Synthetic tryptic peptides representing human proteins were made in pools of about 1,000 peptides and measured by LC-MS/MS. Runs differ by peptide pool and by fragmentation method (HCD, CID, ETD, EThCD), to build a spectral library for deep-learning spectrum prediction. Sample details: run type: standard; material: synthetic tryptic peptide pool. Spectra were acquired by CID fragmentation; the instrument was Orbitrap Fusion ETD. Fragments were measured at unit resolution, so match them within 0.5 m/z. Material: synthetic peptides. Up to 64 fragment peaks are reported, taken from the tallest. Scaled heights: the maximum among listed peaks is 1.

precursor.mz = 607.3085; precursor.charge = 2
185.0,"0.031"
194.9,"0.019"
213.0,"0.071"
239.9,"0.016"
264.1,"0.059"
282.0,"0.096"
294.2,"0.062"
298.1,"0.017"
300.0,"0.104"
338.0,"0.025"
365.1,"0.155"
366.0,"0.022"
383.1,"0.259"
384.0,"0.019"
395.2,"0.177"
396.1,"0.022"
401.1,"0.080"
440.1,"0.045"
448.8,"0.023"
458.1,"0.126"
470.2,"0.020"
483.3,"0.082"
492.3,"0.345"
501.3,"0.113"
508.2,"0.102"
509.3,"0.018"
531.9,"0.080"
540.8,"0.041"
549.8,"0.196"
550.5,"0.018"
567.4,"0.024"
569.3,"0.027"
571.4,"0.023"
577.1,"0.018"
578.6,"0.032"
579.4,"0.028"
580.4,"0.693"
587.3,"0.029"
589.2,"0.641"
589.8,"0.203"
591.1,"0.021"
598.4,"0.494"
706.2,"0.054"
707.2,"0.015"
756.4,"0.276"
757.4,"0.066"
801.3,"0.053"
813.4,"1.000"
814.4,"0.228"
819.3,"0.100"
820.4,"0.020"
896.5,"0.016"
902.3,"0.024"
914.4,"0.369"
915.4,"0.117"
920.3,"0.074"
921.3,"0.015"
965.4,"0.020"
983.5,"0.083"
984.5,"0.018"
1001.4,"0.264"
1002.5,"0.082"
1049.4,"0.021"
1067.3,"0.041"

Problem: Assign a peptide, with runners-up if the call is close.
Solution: DPSTGFTLTFK (confidence 99%)

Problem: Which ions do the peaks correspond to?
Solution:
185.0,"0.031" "a2"
194.9,"0.019" "?"
213.0,"0.071" "b2"
239.9,"0.016" "?"
264.1,"0.059" "?"
282.0,"0.096" "b3-H2O"
294.2,"0.062" "y2"
298.1,"0.017" "?"
300.0,"0.104" "b3"
338.0,"0.025" "?"
365.1,"0.155" "?"
366.0,"0.022" "?"
383.1,"0.259" "b4-H2O"
384.0,"0.019" "b4-H2O M+1"
395.2,"0.177" "y3"
396.1,"0.022" "y3 M+1"
401.1,"0.080" "b4"
440.1,"0.045" "b5-H2O"
448.8,"0.023" "?"
458.1,"0.126" "b5"
470.2,"0.020" "?"
483.3,"0.082" "?"
492.3,"0.345" "y9-H2O^2"
501.3,"0.113" "y9^2"
508.2,"0.102" "y4"
509.3,"0.018" "y4 M+1"
531.9,"0.080" "?"
540.8,"0.041" "?"
549.8,"0.196" "y10^2"
550.5,"0.018" "?"
567.4,"0.024" "?"
569.3,"0.027" "?"
571.4,"0.023" "?"
577.1,"0.018" "?"
578.6,"0.032" "?"
579.4,"0.028" "?"
580.4,"0.693" "?"
587.3,"0.029" "b6-H2O"
589.2,"0.641" "?"
589.8,"0.203" "?"
591.1,"0.021" "?"
598.4,"0.494" "parent-H2O^2"
706.2,"0.054" "b7"
707.2,"0.015" "b7 M+1"
756.4,"0.276" "y6"
757.4,"0.066" "y6 M+1"
801.3,"0.053" "b8-H2O"
813.4,"1.000" "y7"
814.4,"0.228" "y7 M+1"
819.3,"0.100" "b8"
820.4,"0.020" "b8 M+1"
896.5,"0.016" "?"
902.3,"0.024" "b9-H2O"
914.4,"0.369" "y8"
915.4,"0.117" "y8 M+1"
920.3,"0.074" "b9"
921.3,"0.015" "b9 M+1"
965.4,"0.020" "?"
983.5,"0.083" "y9-H2O"
984.5,"0.018" "?"
1001.4,"0.264" "y9"
1002.5,"0.082" "y9 M+1"
1049.4,"0.021" "b10-H2O"
1067.3,"0.041" "?"